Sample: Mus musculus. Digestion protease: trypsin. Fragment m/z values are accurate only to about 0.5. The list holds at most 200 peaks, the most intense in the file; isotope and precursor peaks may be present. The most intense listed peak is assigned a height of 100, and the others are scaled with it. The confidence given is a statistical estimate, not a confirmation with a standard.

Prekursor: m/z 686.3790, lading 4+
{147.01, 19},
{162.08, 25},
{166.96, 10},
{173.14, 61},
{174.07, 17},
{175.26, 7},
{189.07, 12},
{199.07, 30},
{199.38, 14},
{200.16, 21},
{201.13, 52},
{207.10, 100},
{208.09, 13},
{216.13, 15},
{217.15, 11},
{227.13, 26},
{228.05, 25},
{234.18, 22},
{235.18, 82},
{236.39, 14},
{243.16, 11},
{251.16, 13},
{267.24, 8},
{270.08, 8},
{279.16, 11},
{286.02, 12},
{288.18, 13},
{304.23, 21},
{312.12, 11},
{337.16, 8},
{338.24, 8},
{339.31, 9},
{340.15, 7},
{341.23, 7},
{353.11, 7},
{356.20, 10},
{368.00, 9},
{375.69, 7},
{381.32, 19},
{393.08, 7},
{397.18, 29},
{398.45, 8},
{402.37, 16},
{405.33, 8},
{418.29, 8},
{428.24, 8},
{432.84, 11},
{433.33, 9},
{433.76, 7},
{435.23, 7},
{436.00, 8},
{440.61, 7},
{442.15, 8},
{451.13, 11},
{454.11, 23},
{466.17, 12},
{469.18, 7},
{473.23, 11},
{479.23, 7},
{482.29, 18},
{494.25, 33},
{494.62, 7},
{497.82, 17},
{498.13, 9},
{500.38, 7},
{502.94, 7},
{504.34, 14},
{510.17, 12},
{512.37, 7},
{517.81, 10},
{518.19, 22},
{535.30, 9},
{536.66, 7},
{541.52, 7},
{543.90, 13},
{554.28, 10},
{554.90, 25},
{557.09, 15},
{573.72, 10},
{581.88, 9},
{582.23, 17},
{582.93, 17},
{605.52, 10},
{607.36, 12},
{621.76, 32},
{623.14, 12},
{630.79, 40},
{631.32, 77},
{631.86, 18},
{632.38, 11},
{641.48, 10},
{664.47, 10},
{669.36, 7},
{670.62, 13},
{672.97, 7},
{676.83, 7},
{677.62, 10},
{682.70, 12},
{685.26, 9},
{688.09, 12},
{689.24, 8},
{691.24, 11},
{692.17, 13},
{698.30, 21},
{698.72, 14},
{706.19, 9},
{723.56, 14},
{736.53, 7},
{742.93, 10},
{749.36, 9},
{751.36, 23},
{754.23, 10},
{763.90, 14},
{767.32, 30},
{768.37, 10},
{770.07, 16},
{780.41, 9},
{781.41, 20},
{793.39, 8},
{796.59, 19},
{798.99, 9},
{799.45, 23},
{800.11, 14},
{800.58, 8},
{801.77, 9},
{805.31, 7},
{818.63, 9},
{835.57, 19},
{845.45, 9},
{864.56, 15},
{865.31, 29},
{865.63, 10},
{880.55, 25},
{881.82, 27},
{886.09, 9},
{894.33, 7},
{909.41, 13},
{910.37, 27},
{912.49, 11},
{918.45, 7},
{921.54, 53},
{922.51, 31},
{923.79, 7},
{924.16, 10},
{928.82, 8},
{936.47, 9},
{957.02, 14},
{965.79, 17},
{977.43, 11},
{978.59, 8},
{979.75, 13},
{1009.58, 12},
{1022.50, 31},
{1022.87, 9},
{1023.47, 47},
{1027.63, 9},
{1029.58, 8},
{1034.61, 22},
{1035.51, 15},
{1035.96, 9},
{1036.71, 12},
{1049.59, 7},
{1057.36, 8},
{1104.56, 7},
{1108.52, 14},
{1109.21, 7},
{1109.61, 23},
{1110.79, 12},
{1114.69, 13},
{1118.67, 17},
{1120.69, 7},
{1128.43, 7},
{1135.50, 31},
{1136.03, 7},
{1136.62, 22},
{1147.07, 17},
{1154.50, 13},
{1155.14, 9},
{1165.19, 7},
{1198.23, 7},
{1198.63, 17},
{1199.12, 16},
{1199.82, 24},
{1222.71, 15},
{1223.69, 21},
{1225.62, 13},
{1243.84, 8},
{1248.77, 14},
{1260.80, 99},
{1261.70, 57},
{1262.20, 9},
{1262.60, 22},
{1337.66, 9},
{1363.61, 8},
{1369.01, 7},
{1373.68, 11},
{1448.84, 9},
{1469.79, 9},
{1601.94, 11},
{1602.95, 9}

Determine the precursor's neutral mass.
2741.487 Da = 4 × (m/z − 1.00728).

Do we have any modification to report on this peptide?
No reportable modification.

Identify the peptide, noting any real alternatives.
{"FSISTDYSLKNILPELGIKEIFSK": "firm"}

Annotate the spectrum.
147.01 (y1), 234.18 (y2), 381.32 (y3), 494.25 (y4), 751.36 (y6), 864.56 (y7), 921.54 (y8), 1034.61 (y9), 1260.80 (y11), 631.32 (y11^2), 865.31 (y15^2), 1198.23 (y21^2), 235.18 (b2), 435.23 (b4), 207.10 (a2), 922.51 (y8 M+1), 1035.51 (y9 M+1), 1261.70 (y11 M+1)

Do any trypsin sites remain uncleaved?
2, namely after K10 and K19.

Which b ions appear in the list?
b2 and b4.

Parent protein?
Serine protease inhibitor A3C (Serpina3c, P29621), residues 314 to 337.